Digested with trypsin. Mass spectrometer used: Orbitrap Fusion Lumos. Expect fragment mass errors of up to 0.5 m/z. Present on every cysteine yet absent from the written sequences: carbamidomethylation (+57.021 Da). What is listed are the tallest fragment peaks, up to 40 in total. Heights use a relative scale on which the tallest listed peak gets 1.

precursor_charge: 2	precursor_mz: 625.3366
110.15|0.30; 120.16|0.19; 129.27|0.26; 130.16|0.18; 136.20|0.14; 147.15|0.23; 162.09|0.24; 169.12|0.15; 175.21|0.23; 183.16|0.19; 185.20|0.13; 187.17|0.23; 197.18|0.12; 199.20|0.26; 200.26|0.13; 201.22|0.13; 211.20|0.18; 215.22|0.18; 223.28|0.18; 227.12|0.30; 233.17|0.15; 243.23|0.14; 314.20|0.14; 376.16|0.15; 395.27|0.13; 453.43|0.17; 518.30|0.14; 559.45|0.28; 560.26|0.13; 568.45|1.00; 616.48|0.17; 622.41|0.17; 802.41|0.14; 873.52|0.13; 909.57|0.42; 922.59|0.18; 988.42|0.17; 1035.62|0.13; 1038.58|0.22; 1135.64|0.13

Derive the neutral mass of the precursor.
Computed: 1248.659 Da. Method: (m/z − 1.00728) × 2.

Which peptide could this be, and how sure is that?
- LTLTNFHFTR: 98%

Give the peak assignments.
110.15 [immonium H]; 120.16 [immonium F]; 175.21 [y1]; 187.17 [a2]; 197.18 [b2-H2O]; 215.22 [b2]; 518.30 [y8++]; 616.48 [prec-H2O++]; 922.59 [y7]; 1035.62 [y8]

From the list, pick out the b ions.
b2.